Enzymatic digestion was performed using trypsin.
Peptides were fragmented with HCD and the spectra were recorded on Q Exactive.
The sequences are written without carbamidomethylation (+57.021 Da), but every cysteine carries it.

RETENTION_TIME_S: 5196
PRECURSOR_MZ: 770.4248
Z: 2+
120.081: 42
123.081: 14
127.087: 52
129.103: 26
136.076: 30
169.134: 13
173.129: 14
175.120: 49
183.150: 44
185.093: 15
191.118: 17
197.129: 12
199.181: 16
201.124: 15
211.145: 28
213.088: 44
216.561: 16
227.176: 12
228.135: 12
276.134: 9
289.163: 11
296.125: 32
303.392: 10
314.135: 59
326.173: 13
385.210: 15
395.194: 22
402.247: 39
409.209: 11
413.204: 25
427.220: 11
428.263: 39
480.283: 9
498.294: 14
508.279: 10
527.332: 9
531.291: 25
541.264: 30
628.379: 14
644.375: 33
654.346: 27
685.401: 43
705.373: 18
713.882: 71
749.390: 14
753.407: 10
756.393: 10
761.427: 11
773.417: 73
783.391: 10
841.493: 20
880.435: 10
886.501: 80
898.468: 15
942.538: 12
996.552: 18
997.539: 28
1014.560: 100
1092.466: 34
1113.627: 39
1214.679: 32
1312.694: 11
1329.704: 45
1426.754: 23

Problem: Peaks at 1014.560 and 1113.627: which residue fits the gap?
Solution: The match is valine (V): gap 99.067, residue mass 99.068.

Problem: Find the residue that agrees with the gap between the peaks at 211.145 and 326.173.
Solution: The residue matching the gap of 115.028 is aspartate (D), residue mass 115.027.

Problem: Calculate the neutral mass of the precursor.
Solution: 1538.835 Da, obtained as 2 × (m/z − 1.00728).

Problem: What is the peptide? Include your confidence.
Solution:
1) IPDTVQIEIELRN | 0.99

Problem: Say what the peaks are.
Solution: TV-CO internal at 173.129; a2 at 183.150; PD-CO internal at 185.093; TV internal at 201.124; b2 at 211.145; PD internal at 213.088; VQ internal at 228.135; y2 at 289.163; PDT-H2O internal at 296.125; PDT internal at 314.135; b3 at 326.173; y3 at 402.247; b4-H2O at 409.209; PDTV internal at 413.204; b4 at 427.220; b5-H2O at 508.279; y4 at 531.291; PDTVQ internal at 541.264; y5 at 644.375; b6 at 654.346; y12-NH3(2+) at 705.373; y12(2+) at 713.882; y6-NH3 at 756.393; y6 at 773.417; y7 at 886.501; y8-H2O at 996.552; y8-NH3 at 997.539; y8 at 1014.560; y9 at 1113.627; y10 at 1214.679; y11 at 1329.704; y12 at 1426.754

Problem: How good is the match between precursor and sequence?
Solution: Against the calculated m/z of 770.4225, the error is +3.0 ppm.